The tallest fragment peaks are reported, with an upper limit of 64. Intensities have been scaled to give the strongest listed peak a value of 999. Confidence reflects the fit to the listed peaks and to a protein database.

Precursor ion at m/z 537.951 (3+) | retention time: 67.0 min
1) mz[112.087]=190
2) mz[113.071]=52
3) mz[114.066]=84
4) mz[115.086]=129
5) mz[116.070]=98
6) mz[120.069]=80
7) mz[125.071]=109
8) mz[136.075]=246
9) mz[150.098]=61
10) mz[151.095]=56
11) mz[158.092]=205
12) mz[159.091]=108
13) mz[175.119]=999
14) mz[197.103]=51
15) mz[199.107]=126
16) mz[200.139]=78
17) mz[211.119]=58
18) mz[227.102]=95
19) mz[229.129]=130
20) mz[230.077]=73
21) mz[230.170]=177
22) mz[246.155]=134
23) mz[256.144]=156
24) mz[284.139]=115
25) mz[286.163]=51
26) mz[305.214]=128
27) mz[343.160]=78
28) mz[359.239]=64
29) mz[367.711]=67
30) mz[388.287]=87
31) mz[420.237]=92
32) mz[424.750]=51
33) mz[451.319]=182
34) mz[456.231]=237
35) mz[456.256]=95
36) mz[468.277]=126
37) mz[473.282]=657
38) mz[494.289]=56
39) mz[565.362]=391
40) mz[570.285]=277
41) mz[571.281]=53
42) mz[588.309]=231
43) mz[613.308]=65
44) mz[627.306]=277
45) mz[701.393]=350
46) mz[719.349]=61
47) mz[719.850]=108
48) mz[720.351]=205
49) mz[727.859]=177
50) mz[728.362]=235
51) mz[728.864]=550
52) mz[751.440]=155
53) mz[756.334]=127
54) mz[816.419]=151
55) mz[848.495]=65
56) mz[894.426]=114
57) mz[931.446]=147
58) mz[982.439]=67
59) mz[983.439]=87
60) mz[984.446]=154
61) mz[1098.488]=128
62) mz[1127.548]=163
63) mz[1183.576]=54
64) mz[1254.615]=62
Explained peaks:
  175.119 y1 +R
  246.155 y2 +A
  359.239 y3 +I
  473.282 y4 +N
  588.309 y5 +D
  701.393 y6 +I
  816.419 y7 +D
  931.446 y8 +D
  468.277 b1 +(tmtpro)-Y
  456.231 b5++
  570.285 b7++ +ID
  627.306 b8++ +N
  158.092 y1-NH3
  229.129 y2-NH3
  456.256 y4-NH3
  571.281 y5-NH3
  1127.548 y10-NH3
  894.426 b5-NH3
  230.077 DN internal
  343.160 IDN internal
  112.087 R-NH3 immonium
  136.075 Y immonium
  305.214 whole tag
Top hit: (tmtpro)-YGRDDIDNIAR - 0.99
Chemical formula: C62[13C]7H111N19[15N]2O23; Theoretical neutral mass: 1610.8337 Da; Explained intensity: 51%; Backbone bonds with an ion: 9 of 10; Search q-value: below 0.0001; Observed mass: 1610.831 Da; Residues the ladder does not order: G2-R3

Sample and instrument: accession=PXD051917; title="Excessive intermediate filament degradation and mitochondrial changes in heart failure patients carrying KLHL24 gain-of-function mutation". This sample is of Homo sapiens origin. Digestion protease: trypsin. Recorded with HCD fragmentation (instrument: Orbitrap Exploris 480).